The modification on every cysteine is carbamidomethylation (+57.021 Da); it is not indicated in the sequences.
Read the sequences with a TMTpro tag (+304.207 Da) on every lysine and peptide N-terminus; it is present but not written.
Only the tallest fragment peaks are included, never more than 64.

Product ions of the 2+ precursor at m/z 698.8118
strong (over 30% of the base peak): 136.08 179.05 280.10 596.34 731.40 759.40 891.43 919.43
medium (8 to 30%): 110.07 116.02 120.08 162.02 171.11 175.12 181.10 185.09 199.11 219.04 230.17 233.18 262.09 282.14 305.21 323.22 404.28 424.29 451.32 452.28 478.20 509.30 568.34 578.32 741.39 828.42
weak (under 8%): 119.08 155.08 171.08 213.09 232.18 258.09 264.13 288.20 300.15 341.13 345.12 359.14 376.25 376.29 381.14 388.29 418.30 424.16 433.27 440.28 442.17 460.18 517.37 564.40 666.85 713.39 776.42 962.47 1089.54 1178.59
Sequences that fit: {"FGSYCPTTC": 0.99}
Calculated mass: 1395.6124 Da
Explained intensity: 73%
From protein: Fibrinogen gamma chain (FGG, P02679)
Observed mass: 1395.609 Da
Cleavage: one end was not made by the enzyme
Peak labels: 179.05 y1 | 280.10 y2 | 759.40 b4 | 596.34 b3 | 919.43 b5 | 891.43 a5 | 136.08 imm Y | 731.40 a4 | 181.10 internal PT-H2O | 452.28 b1 | 282.14 internal PTT-H2O | 305.21 tag ion | 578.32 b3-H2O | 478.20 y4 | 171.11 internal PT-CO | 509.30 b2 | 262.09 y2-H2O | 741.39 b4-H2O | 120.08 imm F | 568.34 a3 | 199.11 internal PT | 424.29 a1 | 381.14 y3 | 300.15 internal PTT | 341.13 internal CPT-H2O | 359.14 internal CPT | 258.09 internal CP | 460.18 y4-H2O

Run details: The sample was prepared from Homo sapiens. Proteins were cut into peptides with trypsin. The spectra come from Orbitrap Exploris 480, and fragmentation was by HCD.